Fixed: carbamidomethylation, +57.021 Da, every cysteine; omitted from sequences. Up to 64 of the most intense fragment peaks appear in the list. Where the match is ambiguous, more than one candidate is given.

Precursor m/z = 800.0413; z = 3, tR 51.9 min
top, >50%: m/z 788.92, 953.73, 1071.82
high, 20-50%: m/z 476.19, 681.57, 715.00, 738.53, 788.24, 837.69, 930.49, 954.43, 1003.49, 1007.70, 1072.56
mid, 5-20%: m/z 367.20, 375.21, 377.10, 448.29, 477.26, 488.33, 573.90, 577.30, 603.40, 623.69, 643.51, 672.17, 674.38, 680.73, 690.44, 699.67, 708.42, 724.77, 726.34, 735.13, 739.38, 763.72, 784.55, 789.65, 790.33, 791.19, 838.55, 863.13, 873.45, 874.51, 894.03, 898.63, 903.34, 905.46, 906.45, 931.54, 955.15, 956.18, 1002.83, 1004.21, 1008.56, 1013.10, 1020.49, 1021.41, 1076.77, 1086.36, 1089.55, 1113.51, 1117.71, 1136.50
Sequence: QQHVTMPARDVDDDFFEYGK
How sure: 0.99
Monoisotopic mass: 2397.0696 Da
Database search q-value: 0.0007
Assigned peaks: 788.92 y13 2+, 953.73 y16 2+, 1071.82 y18 2+, 837.69 y14 2+, 715.00 y18 3+, 738.53 b13-H2O 2+, 476.19 b4-NH3, 377.10 b3-NH3, 790.33 y6, 903.34 y15 2+, 1020.49 y8, 367.20 y3, 1021.41 y8 13C, 1002.83 y17 2+, 905.46 y7, 791.19 y6 13C, 573.90 b10-H2O 2+, 577.30 b5-NH3, 906.45 y7 13C, 477.26 b4-NH3 13C

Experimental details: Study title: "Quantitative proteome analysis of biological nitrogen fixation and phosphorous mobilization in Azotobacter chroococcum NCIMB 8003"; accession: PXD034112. Experimental condition: organism: Azotobacter chroococcum; strain: NCIMB 8003; material: cells. Peptides were produced with trypsin as the protease. Instrument = Orbitrap Fusion; fragmentation = CID. The fragment scans are low resolution (about ±0.5 m/z).